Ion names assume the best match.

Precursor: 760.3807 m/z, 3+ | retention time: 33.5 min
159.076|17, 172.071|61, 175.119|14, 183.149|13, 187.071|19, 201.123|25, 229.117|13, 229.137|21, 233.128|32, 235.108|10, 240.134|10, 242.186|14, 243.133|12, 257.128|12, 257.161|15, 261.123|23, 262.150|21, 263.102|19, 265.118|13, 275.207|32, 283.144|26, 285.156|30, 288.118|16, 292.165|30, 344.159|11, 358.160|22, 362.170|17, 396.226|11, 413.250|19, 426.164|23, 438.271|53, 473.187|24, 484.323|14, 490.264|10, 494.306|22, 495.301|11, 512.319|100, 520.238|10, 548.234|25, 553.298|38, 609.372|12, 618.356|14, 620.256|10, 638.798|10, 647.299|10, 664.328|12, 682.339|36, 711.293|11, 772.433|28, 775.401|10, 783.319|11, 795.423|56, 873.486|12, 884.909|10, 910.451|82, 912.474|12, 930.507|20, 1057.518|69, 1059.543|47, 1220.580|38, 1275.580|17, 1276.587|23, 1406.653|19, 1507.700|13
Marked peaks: 275.207: y2 +KK | 438.271: y3 +Y | 553.298: y4 +D | 682.339: y5 +E | 795.423: y6 +L | 910.451: y7 +D | 1057.518: y8 +F | 1220.580: y9 +Y | 1406.653: y11 +GE | 1507.700: y12 +T | 172.071: b2 +GN | 285.156: b3 +I | 413.250: b4 +K | 512.319: b5 +V | 609.372: b6 +P | 772.433: b7 +Y | 873.486: b8 +T | 930.507: b9 +G | 1059.543: b10 +E | 664.328: y5-H2O | 396.226: b4-NH3 | 494.306: b5-H2O | 257.161: a3 | 484.323: a5 | 159.076: int. TG | 187.071: int. GE | 201.123: int. DL-CO | 229.117: int. DL | 233.128: int. PY-CO | 235.108: int. FD-CO | 242.186: int. IK | 243.133: int. LE | 261.123: int. PY | 263.102: int. FD | 265.118: int. YT | 288.118: int. TGE | 292.165: int. YK | 344.159: int. PYT-H2O | 358.160: int. DLE | 362.170: int. PYT | 426.164: int. YFD | 473.187: int. DLED | 548.234: int. PYTGE | 711.293: int. PYTGEY
Possible peptides: {"GNIKVPYTGEYFDLEDYKK": "99%"}
Modifications: none
Error: +2.0 ppm
Cleavages seen: 16 of 18
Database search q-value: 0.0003
Protein match: Inactive deaminase YJL070C (YJL070C, P40361)
Residues: 223-241
Species: Saccharomyces cerevisiae
Observed mass: 2278.120 Da

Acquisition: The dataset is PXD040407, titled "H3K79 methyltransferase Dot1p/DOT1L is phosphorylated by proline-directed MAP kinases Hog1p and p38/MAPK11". Origin (species): Saccharomyces cerevisiae. The sample: material: purified Dot1p protein (gel band). The sample was digested using trypsin. The spectra were recorded on Q Exactive HF.